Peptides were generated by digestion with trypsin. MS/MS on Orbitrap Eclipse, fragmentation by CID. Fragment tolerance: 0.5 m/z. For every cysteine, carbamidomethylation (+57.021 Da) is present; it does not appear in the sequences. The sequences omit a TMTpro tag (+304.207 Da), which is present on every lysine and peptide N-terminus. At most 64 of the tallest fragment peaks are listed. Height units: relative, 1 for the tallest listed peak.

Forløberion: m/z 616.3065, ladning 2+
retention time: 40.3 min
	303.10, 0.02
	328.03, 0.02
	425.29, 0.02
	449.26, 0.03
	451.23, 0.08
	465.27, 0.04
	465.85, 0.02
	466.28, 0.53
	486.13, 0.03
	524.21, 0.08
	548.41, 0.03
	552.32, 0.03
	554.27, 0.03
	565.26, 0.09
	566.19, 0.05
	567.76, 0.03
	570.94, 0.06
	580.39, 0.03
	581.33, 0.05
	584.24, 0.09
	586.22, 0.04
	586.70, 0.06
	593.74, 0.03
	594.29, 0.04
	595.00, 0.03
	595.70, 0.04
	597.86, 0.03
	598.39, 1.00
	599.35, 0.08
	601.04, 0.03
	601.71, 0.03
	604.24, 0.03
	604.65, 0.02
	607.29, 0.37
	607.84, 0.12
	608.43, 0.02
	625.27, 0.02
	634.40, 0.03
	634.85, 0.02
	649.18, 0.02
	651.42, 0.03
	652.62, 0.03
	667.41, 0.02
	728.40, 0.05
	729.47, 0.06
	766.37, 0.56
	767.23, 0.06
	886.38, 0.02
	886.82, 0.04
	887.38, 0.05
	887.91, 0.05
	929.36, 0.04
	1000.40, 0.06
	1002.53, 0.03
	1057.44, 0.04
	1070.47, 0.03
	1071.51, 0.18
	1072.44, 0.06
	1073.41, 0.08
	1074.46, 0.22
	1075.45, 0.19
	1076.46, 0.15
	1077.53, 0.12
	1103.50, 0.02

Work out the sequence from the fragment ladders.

For the precursor at m/z 616.3065 in charge state 2+, the neutral mass is 1230.598 Da.

Take water plus a proton (19.018) as the start and read the y series from the C-terminus:
y? 303.10: +284.08 = a gap consistent with F + H, or H + M(+15.99), or Q + R
y? 466.28: +163.18 = Y
y? 581.33: +115.05 = D
Last y -> MH+ (whole peptide): 650.28 = a gap consistent with C(+57.02) + W, after taking off the terminal +304.21

Series: b; read from: N-terminus; start: a proton (1.007):
b1 465.27: +464.26 = C(+57.02) with the terminal +304.21
b2 552.32: +87.05 = S
b3 651.42: +99.10 = V
b4 766.37: +114.95 = D
b5 929.36: +162.99 = Y
b6 1000.40: +71.04 = A
b7 1057.44: +57.04 = G
Subtract the last b ion from the whole peptide (MH+, less water): 156.16 = R

Match: CSVDYAGR, calculated mass 1230.599 Da.

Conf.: almost certain
Fragment annotation:
303.10: y3
449.26: y4-NH3
465.27: b1
466.28: y4
524.21: a2
552.32: b2
581.33: y5
607.29: parent-H2O++
651.42: b3
766.37: b4
929.36: b5
1000.40: b6
1057.44: b7